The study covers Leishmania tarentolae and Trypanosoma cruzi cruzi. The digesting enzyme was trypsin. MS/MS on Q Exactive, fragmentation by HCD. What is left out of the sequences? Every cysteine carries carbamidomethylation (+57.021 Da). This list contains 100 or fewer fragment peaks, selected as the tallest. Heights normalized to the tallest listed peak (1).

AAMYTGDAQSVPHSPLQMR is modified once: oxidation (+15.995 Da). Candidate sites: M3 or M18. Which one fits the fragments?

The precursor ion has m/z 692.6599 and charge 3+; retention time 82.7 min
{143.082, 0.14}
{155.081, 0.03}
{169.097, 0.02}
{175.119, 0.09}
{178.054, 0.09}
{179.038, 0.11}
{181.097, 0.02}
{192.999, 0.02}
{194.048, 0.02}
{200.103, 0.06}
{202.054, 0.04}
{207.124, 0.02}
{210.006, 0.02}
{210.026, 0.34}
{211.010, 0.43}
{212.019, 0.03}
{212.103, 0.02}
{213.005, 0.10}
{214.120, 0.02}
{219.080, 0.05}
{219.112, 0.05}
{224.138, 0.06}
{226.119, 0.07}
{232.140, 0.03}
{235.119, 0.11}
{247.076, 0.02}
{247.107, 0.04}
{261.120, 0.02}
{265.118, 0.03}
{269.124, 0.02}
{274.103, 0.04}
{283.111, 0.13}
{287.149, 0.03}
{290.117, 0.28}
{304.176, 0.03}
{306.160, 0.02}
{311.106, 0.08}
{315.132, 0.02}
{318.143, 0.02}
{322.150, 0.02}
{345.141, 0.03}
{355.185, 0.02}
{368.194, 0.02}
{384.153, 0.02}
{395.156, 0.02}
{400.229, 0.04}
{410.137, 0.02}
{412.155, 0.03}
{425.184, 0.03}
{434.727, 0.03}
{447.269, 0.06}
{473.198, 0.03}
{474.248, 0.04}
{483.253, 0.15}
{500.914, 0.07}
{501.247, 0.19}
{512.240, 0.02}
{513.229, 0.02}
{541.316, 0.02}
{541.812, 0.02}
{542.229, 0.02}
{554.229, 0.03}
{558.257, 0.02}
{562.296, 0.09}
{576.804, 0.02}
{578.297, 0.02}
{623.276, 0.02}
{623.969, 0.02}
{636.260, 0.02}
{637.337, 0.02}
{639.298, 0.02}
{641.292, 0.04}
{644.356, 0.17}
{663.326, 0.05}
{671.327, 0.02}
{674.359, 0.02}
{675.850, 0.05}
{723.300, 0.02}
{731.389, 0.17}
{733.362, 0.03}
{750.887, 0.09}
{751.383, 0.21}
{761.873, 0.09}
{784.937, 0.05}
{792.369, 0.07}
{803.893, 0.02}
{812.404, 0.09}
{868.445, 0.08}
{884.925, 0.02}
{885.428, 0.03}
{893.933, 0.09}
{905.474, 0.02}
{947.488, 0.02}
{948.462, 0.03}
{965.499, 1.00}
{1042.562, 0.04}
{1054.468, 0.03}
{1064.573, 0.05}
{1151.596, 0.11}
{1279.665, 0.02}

It sits on M3: AAM[Oxidation]YTGDAQSVPHSPLQMR. Placement on M3 fits b3 at 290.117, y5 at 644.356 and y8 at 965.499; placement on M18 does not.

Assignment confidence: confident, 99%
Peak labels:
143.082  b2
175.119  y1
200.103  internal-AQ
207.124  internal-PH-CO
219.080  internal-AM[Oxidation]
226.119  b3-CH4SO
235.119  internal-PH
247.107  internal-YT-H2O
265.118  internal-YT
274.103  internal-TGD
283.111  internal-M[Oxidation]Y-CO
290.117  b3
306.160  y2
311.106  internal-M[Oxidation]Y
315.132  internal-DAQ
322.150  internal-PHS
345.141  internal-TGDA
412.155  internal-M[Oxidation]YT
434.727  y7^2
474.248  y8-H2O^2
483.253  y8^2
554.229  b5
644.356  y5
671.327  precursor-CH4SO^3
675.850  y12^2
731.389  y6
733.362  y13^2
761.873  y14^2
803.893  y15-NH3^2
812.404  y15^2
868.445  y7
884.925  y16-H2O^2
885.428  y16-H2O^2 13C
893.933  y16^2
947.488  y8-H2O
965.499  y8
1064.573  y9
1151.596  y10
1279.665  y11